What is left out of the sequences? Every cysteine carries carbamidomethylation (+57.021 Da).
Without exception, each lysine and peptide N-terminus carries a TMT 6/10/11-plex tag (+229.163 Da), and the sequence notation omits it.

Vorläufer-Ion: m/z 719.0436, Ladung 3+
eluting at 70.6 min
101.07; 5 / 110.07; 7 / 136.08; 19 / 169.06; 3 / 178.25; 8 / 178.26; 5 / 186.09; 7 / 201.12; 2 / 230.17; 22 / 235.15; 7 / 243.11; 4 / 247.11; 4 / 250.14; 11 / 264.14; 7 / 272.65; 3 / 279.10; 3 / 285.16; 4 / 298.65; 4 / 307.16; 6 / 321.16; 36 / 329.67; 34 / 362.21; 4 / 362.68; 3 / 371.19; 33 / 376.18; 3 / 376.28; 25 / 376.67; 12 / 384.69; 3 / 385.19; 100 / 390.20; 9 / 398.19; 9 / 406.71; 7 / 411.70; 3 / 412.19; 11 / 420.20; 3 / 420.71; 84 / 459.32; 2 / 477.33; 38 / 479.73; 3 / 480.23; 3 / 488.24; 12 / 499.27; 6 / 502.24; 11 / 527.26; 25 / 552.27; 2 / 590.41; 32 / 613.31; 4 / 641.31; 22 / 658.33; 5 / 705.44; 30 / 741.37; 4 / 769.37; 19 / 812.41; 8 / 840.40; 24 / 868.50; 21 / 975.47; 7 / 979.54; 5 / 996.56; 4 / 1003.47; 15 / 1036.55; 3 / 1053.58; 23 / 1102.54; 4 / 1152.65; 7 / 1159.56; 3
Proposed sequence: CHNQAYVGQYDLTK
Confidence: almost certain
Other contenders: none
PTMs: only the fixed ones; Theoretical neutral mass: 2154.0934 Da; Explained intensity: 80%; Cleavages seen: 13 of 13; Source protein: Pyruvate:ferredoxin oxidoreductase (Dhaf_0054, B8FY18); Order taken from the database: none
Fragment matches:
imm(Q): 101.07
imm(H): 110.07
imm(Y): 136.08
GQ internal: 186.09
intact tag: 230.17
NQ internal: 243.11
b2++: 264.14
YD internal: 279.10
VGQ internal: 285.16
b3++: 321.16
a1: 362.21
b4-H2O++: 376.18
y1: 376.28
b4-NH3++: 376.67
b4++: 385.19
b1: 390.20
b5-H2O++: 411.70
b5-NH3++: 412.19
b5++: 420.71
y2-H2O: 459.32
y2: 477.33
a2: 499.27
b6++: 502.24
b2: 527.26
y3: 590.41
a3: 613.31
b3: 641.31
y4: 705.44
a4: 741.37
b4: 769.37
a5: 812.41
b5: 840.40
y5: 868.50
a6: 975.47
y6-NH3: 979.54
y6: 996.56
b6: 1003.47
y7-NH3: 1036.55
y7: 1053.58
b7: 1102.54
y8: 1152.65
b8: 1159.56

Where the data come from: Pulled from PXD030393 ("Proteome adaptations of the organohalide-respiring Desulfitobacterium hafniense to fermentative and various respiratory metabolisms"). Origin (species): Desulfitobacterium hafniense DCB-2. Sample details: strain: DCB-2; material: cells; extract: OFF-Gel peptide fraction; fraction: 09. Cleaved with trypsin. Acquisition details: instrument Orbitrap Fusion Lumos, fragmentation HCD.